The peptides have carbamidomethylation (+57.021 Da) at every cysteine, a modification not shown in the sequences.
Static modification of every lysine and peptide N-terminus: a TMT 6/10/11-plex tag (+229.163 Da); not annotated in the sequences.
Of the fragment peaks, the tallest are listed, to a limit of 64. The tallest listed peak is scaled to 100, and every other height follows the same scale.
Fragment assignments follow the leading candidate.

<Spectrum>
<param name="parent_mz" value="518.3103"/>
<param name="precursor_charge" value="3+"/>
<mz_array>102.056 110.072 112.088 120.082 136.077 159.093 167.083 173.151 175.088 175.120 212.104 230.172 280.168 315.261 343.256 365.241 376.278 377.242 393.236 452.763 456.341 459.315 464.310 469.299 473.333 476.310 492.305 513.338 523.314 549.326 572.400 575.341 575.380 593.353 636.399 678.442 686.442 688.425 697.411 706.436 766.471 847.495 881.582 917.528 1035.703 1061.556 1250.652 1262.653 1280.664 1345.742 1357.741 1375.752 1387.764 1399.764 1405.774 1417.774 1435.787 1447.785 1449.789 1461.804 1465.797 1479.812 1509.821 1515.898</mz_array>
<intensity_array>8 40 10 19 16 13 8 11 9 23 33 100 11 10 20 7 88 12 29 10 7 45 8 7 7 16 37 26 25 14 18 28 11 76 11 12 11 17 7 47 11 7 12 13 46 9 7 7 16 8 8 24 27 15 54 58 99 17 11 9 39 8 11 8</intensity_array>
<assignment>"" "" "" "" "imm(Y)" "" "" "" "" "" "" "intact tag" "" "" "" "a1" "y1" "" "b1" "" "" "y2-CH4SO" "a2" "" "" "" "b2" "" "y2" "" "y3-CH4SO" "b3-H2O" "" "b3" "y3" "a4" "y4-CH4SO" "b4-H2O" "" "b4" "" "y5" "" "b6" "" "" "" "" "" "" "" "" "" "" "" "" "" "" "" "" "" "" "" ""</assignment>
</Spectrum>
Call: YVTLPNIM[+15.9949]K
Confidence in the match: very high
Modified residues: oxidation on M8
Elemental formula: C66[13C]8H123N13[15N]2O18S
Calculated monoisotopic mass: 1551.9100 Da
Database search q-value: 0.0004
Protein match: Electron transfer flavoprotein subunit beta (fixA, Q0KDG0)
Neutral mass: 1551.909 Da
Order not fixed by the main ion series: P5-N6

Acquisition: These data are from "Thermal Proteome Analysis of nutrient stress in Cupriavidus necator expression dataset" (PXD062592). Source organism: Cupriavidus necator H16. The sample: strain: H16; material: cells. Cleaved with trypsin. The mass spectrometer was Q Exactive. Charge deconvolution was applied to those fragments whose charge was readable.